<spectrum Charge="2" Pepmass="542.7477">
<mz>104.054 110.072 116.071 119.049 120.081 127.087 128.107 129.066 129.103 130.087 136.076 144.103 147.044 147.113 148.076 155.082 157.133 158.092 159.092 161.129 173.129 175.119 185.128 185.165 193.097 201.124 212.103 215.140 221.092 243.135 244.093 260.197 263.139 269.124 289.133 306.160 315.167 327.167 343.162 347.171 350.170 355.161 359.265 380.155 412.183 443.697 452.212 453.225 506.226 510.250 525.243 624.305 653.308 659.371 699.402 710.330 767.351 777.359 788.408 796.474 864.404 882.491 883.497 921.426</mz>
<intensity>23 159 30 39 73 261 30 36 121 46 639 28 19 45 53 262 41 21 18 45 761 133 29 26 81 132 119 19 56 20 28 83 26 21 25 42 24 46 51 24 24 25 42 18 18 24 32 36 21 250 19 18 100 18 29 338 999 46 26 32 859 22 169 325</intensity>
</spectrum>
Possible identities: {"YGPGGE[+14.0157]GFMR": "fairly high"}
Elemental formula: C48H69N13O14S | Theoretical neutral mass: 1083.4808 Da | Cleavages seen: 9 of 9 | Protein match: Cystathionine beta-lyase PatB (patB, Q08432) | Protein positions: 356-365 | Taxon: Bacillus subtilis | Observed mass: 1083.481 Da
Fragment assignments: {"104.054": "M immonium", "120.081": "F immonium", "127.087": "int. GP-CO", "136.076": "Y immonium", "155.082": "int. GP", "158.092": "y1-NH3+", "175.119": "y1+", "193.097": "a2+", "212.103": "int. GPG", "221.092": "b2+", "269.124": "int. GPGG", "289.133": "y2-NH3+", "306.160": "y2+", "355.161": "int. PGGE[+14.0157]", "412.183": "int. PGGE[+14.0157]G", "452.212": "y9-H2O++", "453.225": "y3+", "510.250": "y4+", "653.308": "y5+", "710.330": "y6+", "767.351": "y7+", "864.404": "y8+", "921.426": "y9+"}

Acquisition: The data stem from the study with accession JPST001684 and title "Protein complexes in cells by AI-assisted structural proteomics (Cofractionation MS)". The sample originates from Bacillus subtilis subsp. subtilis str. 168. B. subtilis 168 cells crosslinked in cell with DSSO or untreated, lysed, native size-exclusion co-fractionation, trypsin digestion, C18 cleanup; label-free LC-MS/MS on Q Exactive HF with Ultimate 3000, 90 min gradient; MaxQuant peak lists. Sample details: strain: 168. Peptides were produced with trypsin as the protease.